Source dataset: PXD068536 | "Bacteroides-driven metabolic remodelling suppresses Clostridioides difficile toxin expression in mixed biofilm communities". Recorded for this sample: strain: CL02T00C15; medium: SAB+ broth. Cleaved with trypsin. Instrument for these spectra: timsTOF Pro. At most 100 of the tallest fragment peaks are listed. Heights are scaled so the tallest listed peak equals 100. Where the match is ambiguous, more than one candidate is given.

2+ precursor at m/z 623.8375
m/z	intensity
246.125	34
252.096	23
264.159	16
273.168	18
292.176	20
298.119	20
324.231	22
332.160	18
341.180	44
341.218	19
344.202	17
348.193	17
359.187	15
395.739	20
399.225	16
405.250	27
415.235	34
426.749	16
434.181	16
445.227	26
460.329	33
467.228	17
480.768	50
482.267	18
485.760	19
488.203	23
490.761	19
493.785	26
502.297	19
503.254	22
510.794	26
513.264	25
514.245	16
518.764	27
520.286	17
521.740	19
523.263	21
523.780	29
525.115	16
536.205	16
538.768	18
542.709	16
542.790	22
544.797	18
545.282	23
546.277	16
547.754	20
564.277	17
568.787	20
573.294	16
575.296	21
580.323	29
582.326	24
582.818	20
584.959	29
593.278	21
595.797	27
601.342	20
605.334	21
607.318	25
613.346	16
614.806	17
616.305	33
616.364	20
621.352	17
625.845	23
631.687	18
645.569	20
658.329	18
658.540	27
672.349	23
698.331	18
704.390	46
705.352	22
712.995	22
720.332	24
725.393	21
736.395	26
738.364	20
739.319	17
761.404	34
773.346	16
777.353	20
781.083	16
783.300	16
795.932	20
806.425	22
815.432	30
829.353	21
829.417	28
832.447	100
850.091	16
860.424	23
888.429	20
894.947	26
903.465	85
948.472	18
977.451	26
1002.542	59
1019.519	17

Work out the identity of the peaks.
704.390 -> y6, 761.404 -> y7 +G, 832.447 -> y8 +A, 903.465 -> y9 +A, 1002.542 -> y10 +V, 344.202 -> b3 +MIV, 415.235 -> b4 +A, 672.349 -> b7 +AGE

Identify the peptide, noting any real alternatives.
MIVAAGEDVITK [99%]

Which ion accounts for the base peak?
mz=832.447; ion=y8; description=the last 8 residues (AGEDVITK), charge 1+